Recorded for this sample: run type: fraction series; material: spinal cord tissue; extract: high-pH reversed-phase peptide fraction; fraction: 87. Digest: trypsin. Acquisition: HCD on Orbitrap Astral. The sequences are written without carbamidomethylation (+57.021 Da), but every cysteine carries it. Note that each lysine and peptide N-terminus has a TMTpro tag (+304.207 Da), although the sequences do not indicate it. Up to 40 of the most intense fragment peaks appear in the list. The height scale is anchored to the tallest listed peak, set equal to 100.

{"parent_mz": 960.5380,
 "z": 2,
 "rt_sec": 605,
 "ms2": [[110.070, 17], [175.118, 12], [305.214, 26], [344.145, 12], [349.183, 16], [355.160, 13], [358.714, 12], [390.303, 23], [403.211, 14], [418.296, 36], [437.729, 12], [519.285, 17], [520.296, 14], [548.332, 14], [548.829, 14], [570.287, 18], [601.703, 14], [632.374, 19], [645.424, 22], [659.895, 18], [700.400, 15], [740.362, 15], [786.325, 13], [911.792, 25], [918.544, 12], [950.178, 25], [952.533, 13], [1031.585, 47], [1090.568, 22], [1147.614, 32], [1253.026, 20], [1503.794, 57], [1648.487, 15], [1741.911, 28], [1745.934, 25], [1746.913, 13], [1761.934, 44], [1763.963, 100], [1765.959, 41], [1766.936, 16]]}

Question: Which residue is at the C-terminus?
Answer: The residue is arginine (R).

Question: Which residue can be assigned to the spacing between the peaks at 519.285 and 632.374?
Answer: The gap equals 113.089 and corresponds to leucine or isoleucine (L/I), which has a residue mass of 113.084.

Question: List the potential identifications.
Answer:
1) ILNEDNSVVLGISSR [firm]

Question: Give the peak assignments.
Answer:
1031.585  y10
418.296  b1
305.214  cleaved tag
1745.934  b14
390.303  a1
1090.568  b7
645.424  b3
632.374  y6
519.285  y5
349.183  y3
175.118  y1